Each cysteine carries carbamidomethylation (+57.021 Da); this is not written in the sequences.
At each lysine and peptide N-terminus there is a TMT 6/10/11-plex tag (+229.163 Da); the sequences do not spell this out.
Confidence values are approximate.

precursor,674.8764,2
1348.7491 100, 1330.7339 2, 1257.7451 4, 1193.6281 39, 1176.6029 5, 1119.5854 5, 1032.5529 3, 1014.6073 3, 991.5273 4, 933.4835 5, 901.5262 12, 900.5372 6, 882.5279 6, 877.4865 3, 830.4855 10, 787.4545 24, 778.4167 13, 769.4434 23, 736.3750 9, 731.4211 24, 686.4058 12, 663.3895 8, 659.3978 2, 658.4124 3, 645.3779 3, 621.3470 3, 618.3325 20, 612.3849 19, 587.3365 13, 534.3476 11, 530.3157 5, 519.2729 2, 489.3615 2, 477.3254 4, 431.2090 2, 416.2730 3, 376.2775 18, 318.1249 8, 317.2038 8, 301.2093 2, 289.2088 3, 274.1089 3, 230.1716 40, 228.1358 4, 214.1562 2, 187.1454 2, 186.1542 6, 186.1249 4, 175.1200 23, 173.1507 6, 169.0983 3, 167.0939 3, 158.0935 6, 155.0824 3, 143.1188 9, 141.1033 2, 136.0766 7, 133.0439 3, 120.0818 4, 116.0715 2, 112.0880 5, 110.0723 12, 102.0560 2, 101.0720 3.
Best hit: SVSDIVALCR [high]
PTMs: only the fixed ones
Elemental formula: C54[13C]4H102N15[15N]O18S
Explained intensity: 46%
Backbone bonds with an ion: 8 of 9
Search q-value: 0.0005
Organism: Cupriavidus necator
Peak identities: 112.0880 (imm. R-NH3), 133.0439 (imm. C(cam)), 158.0935 (y1-NH3), 175.1200 (y1), 230.1716 (whole tag), 289.2088 (a1), 317.2038 (b1), 318.1249 (y2-NH3), 416.2730 (b2), 431.2090 (y3-NH3), 519.2729 (y4), 618.3325 (b4), 731.4211 (b5), 830.4855 (b6), 901.5262 (b7), 933.4835 (y8), 1014.6073 (b8), 1032.5529 (y9), 1348.7491 (p)

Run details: Sampled organism(s): Cupriavidus necator H16. Experimental condition: strain: H16; material: cells. Proteolysis: trypsin. Tandem mass spectra were obtained on Q Exactive. The software merged each recognised isotope cluster into one peak at charge 1.